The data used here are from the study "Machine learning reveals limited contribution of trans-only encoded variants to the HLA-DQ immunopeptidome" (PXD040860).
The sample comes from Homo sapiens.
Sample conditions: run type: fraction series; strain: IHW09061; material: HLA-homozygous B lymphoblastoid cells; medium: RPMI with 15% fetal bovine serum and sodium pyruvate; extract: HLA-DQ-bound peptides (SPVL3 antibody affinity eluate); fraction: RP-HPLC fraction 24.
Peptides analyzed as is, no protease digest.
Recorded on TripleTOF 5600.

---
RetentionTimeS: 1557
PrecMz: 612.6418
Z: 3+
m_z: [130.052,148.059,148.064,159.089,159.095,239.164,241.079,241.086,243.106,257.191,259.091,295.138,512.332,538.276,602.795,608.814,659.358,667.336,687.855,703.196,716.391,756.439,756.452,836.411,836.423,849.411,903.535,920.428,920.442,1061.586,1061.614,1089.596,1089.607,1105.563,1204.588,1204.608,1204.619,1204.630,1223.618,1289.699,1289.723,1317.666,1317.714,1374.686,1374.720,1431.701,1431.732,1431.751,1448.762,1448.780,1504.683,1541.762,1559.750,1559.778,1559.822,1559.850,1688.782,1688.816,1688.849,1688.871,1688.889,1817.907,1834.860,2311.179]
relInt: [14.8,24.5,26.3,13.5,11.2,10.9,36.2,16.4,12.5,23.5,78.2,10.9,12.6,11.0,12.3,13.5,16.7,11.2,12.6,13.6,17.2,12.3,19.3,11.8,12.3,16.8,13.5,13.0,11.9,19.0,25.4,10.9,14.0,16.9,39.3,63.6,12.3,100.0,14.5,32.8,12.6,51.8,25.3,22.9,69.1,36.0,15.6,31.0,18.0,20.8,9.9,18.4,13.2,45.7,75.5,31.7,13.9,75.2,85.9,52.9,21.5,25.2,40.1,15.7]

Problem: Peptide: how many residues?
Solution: Number of residues: 16.

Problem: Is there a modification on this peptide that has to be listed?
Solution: No modifications to list.

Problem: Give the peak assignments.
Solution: 148.059 is y1, 512.332 is b5, 756.452 is b7, 903.535 is b8, 1089.607 is b9, 1204.630 is b10, 1317.714 is b11, 659.358 is b11²⁺, 1374.720 is b12, 1431.751 is b13, 716.391 is b13²⁺, 1559.822 is b14, 1688.849 is b15, 130.052 is y1-H2O, 259.091 is y2-H2O, 836.423 is b15-NH3²⁺, 1061.614 is a9, 1289.723 is a11, 159.089 is imm. W

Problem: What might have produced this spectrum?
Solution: VGKARLMFWDLGGQEE
Confidence in the match: 99%

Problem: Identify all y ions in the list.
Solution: y1.

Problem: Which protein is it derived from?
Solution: ADP-ribosylation factor-related protein 1 (ARFRP1, Q13795), residues 66 to 81.